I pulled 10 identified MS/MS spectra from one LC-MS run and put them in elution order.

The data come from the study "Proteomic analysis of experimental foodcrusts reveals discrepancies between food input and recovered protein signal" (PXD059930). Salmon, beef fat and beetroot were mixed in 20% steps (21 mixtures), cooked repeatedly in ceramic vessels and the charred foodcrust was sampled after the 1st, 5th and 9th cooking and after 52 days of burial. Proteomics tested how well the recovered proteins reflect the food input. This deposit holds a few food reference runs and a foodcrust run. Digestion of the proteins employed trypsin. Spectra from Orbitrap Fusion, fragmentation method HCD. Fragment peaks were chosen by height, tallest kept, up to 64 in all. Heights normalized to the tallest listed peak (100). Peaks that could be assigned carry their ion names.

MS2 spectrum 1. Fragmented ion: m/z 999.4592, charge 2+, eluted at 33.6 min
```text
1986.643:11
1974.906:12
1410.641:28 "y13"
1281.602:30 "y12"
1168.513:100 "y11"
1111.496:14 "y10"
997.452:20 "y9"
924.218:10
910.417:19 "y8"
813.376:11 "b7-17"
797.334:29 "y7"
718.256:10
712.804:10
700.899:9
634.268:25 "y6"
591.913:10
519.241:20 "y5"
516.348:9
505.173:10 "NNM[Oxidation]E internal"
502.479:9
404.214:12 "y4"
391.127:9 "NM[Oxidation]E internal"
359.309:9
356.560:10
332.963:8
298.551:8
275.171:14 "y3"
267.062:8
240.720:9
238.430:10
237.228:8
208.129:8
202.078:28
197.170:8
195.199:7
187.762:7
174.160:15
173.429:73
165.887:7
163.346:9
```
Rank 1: VLNNM[Oxidation]EIGNSLYDDEGAK (99%)
Formula: C83H132N22O33S
Calculated mass: 1996.9048 Da
Mass error: -0.5 ppm
Organism: Salmo salar
Observed mass: 1996.904 Da

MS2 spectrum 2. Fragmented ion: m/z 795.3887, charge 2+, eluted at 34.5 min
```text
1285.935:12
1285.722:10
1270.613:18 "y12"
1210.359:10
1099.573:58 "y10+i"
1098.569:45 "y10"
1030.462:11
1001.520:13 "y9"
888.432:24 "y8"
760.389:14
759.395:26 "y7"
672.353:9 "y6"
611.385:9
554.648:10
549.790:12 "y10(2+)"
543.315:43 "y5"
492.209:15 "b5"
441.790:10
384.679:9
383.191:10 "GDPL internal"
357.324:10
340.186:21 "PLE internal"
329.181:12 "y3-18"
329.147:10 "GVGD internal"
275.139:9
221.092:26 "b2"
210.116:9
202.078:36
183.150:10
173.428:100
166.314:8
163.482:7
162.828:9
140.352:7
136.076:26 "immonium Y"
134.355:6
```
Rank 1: YGVGDPLESEPVEAK (99%)
Formula: C70H108N16O26
Calculated mass: 1588.7621 Da
Mass error: +0.5 ppm
Observed mass: 1588.763 Da

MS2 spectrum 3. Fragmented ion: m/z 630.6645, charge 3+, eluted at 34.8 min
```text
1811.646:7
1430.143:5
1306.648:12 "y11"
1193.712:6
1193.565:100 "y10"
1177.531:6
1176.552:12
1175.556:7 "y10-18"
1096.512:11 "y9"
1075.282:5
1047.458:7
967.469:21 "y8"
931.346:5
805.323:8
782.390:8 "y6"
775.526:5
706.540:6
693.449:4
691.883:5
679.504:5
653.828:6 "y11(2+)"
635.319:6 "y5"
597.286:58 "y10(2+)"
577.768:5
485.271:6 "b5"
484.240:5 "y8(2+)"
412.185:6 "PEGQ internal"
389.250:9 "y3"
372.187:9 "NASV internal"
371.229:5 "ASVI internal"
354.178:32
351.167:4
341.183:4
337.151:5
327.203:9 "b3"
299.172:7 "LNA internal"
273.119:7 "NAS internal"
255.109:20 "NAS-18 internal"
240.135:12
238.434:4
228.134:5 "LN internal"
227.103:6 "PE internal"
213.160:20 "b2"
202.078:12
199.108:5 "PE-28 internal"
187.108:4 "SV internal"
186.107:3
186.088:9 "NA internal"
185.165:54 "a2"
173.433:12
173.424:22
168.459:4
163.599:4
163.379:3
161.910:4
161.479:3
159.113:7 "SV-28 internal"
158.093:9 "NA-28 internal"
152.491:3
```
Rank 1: VLNASVIPEGQFMDNKK (99%)
Formula: C83H136N22O26S
Calculated mass: 1888.9717 Da
Mass error: -0.0 ppm
Observed mass: 1888.972 Da

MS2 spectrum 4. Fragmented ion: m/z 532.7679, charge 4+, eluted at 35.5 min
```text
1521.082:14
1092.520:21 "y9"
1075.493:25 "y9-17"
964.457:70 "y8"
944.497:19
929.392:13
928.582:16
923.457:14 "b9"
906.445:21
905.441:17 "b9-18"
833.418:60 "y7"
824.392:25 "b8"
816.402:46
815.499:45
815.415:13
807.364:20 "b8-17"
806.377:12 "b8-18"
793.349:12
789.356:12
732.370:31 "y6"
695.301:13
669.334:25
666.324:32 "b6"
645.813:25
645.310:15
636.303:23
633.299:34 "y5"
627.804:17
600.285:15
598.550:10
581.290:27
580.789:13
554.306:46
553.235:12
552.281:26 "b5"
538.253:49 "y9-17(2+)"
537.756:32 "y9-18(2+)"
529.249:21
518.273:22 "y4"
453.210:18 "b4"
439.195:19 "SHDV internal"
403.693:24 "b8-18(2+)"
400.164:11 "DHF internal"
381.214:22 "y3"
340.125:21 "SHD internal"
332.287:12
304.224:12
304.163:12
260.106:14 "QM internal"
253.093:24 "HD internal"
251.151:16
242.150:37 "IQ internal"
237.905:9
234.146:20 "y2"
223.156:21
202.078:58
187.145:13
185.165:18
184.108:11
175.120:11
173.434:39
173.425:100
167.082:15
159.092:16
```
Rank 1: ISHDVNTGVIQMTVDHFSK (99%)
Formula: C92H146N26O30S
Calculated mass: 2127.0419 Da
Mass error: +0.3 ppm
Observed mass: 2127.042 Da
Likely interfering peptide: AKELHEWMQTLESEKFDHIER, 5+, precursor 532.06. Ions: 175.120 (y1), 304.163 (y2), 554.306 (y4), 669.334 (y5), 816.402 (y6), 944.497 (y7)

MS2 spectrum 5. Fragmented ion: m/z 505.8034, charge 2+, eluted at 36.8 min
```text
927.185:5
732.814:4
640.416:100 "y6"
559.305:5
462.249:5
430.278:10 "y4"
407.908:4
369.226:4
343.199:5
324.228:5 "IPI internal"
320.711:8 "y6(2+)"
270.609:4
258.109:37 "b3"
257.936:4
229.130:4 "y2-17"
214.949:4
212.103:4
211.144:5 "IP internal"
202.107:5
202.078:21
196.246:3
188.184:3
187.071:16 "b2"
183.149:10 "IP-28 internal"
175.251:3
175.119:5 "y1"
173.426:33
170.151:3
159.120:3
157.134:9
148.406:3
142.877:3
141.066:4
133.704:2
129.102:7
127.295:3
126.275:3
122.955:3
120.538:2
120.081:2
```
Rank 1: ADAIPILAAR (98%)
Formula: C45H79N13O13
Calculated mass: 1009.5920 Da
Mass error: +0.2 ppm
Organism: Salmo salar
Observed mass: 1009.592 Da

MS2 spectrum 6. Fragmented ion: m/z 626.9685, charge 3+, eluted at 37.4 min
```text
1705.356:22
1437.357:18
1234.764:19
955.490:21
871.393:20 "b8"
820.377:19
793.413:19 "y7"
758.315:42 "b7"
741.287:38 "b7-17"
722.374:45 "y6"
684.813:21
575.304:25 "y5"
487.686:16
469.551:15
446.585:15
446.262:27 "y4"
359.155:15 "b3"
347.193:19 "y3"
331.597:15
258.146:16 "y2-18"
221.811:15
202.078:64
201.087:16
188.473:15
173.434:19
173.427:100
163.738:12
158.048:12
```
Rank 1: KDDPMGNLNTAFEVAEK (99%)
Formula: C80H127N21O29S
Calculated mass: 1877.8829 Da
Mass error: +0.4 ppm
Organism: Salmo salar
Observed mass: 1877.884 Da

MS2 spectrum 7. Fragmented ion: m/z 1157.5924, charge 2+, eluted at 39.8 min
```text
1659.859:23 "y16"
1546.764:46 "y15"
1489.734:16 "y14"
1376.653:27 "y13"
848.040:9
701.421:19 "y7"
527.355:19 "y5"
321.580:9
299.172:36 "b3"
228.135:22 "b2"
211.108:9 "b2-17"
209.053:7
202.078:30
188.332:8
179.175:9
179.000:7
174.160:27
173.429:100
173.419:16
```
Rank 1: VQAINELGLSDESQESSPLAVK (90%)
Formula: C98H164N26O38
Calculated mass: 2313.1700 Da
Mass error: +0.1 ppm
Organism: Salmo salar
Observed mass: 2313.170 Da

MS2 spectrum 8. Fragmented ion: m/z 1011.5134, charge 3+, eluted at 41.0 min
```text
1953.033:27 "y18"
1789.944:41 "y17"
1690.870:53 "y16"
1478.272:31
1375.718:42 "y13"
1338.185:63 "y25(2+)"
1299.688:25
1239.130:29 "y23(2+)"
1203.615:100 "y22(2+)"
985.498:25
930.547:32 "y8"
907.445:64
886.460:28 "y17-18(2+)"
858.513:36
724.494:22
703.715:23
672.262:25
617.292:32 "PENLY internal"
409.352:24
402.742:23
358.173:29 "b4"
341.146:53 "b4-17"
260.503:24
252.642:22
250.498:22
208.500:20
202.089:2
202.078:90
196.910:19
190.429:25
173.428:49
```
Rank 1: ASQAPTAPENLYVTDVSADTASLAWTKPK (90%)
Formula: C134H210N34O46
Calculated mass: 3031.5138 Da
Mass error: +1.5 ppm
Organism: Salmo salar
Observed mass: 3031.518 Da

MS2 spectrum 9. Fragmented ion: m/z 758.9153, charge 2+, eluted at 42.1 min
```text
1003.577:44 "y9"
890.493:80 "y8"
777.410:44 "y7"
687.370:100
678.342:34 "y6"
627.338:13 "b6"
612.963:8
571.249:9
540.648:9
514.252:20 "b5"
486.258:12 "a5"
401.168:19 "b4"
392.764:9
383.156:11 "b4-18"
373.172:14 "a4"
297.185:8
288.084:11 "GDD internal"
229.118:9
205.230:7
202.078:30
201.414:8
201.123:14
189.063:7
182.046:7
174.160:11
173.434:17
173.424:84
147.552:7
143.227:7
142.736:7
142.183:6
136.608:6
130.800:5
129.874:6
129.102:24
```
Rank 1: IGDDLILVSVSTER (90%)
Formula: C65H113N17O24
Calculated mass: 1515.8144 Da
Mass error: +1.1 ppm
Observed mass: 1515.816 Da

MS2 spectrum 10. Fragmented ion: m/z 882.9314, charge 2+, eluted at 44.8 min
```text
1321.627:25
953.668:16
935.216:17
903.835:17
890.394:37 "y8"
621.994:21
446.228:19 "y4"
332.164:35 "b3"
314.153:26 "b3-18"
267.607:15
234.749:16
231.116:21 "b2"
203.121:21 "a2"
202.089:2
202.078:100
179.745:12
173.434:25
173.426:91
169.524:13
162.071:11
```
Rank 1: MVTLPFSVPEMSPDSK (90%)
Formula: C78H125N17O25S2
Calculated mass: 1763.8474 Da
Mass error: +0.5 ppm
Organism: Salmo salar
Observed mass: 1763.848 Da